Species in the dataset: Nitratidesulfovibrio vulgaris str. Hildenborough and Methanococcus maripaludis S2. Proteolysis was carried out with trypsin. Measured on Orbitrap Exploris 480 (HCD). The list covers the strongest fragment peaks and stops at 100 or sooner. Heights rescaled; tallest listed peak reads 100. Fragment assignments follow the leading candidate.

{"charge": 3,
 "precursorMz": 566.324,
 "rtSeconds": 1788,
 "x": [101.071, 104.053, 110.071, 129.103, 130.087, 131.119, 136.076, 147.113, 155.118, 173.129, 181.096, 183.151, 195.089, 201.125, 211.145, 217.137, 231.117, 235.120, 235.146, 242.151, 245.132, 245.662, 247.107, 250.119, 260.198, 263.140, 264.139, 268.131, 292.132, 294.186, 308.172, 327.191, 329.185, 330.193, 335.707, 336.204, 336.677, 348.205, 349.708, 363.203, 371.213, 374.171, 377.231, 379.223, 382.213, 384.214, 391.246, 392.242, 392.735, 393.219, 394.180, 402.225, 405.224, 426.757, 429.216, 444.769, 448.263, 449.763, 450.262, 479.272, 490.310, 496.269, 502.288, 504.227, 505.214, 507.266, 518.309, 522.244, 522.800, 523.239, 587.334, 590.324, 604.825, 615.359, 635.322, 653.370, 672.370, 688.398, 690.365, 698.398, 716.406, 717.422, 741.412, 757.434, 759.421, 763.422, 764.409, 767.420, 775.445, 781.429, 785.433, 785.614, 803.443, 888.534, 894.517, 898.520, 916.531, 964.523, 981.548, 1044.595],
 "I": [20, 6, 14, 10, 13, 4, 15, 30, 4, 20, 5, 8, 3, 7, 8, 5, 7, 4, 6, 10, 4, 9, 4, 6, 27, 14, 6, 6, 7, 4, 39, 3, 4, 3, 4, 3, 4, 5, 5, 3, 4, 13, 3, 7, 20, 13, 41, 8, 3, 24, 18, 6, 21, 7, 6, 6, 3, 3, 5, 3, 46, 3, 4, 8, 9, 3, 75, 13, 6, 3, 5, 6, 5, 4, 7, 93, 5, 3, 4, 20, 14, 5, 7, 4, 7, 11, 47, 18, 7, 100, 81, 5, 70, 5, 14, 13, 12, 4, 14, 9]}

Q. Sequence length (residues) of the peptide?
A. Peptide length = 15 residues.

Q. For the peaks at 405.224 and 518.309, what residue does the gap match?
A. The gap amounts to 113.085; the matching residue is leucine or isoleucine (L/I) at residue mass 113.084.

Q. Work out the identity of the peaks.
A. 101.071 imm Q | 104.053 imm M | 110.071 imm H | 129.103 y1-H2O | 130.087 y1-NH3 | 136.076 imm Y | 147.113 y1 | 173.129 int. SI-CO | 183.151 int. PL-CO | 195.089 int. GH | 201.125 int. SI | 211.145 int. PL | 217.137 int. MI-CO | 231.117 int. VM | 235.120 int. HP | 235.146 int. YV-CO | 242.151 int. IQ | 245.132 int. MI | 260.198 y2 | 263.140 int. YV | 292.132 int. QY | 308.172 b3 | 327.191 y5++ | 329.185 int. SIQ | 348.205 int. HPL | 349.708 b7-H2O++ | 377.231 a4 | 393.219 b8-H2O++ | 394.180 int. YVM | 402.225 b8++ | 405.224 b4 | 449.763 b9-H2O++ | 490.310 y4 | 507.266 int. YVMI | 518.309 b5 | 522.800 b10++ | 590.324 y10++ | 615.359 b6 | 653.370 y5 | 698.398 b7-H2O | 716.406 b7 | 764.409 y6-NH3 | 767.420 b14-NH3++ | 775.445 a8 | 781.429 y6 | 785.433 b8-H2O | 803.443 b8 | 888.534 a9 | 894.517 y7 | 898.520 b9-H2O | 916.531 b9 | 964.523 y8-NH3 | 981.548 y8 | 1044.595 b10

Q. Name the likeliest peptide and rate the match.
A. {"IGHPLPTSIQYVMIK": 0.99}